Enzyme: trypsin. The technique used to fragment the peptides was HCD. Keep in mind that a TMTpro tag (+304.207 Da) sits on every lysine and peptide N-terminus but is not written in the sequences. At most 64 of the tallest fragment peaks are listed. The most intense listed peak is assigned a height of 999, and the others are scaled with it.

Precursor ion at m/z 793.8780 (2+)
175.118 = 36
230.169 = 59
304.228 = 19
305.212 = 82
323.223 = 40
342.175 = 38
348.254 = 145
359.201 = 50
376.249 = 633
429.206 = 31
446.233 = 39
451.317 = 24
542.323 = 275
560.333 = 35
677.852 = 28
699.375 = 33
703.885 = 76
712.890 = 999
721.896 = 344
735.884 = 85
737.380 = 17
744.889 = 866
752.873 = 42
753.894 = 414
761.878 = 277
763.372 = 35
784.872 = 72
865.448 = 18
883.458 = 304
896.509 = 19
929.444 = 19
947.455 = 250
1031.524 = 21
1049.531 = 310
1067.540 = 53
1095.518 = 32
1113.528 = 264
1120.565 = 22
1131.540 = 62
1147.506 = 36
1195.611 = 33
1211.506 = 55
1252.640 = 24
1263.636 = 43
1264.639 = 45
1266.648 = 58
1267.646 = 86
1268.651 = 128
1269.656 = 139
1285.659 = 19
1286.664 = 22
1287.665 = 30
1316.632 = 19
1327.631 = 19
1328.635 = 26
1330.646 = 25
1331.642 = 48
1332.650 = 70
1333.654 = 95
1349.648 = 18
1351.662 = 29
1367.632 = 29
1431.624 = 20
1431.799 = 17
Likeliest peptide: APS[+79.9663]PSGLM[+15.9949]SPSR 95%
Modified residues: phosphorylation on S3 and oxidation on M8; Formula: C57[13C]7H109N16[15N]2O24PS; Error: -5.1 ppm; Bonds covered: 6 of 11; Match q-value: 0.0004
Fragment annotation: y1 = 175.118; y3 = 359.201; y4 = 446.233; y7 = 763.372; y9 = 947.455; y11 = 1211.506; b1 = 376.249; y3-NH3 = 342.175; y4-NH3 = 429.206; y7-CH4SO = 699.375; y9-CH4SO = 883.458; y9-H2O = 929.444; y11-H3PO4 = 1113.528; y11-CH4SO = 1147.506; b3-H3PO4 = 542.323; b7-H3PO4 = 896.509; a1 = 348.254; prec-H3PO4²⁺ = 744.889; prec-CH4SO²⁺ = 761.878; prec-H2O²⁺ = 784.872; cleaved tag = 305.212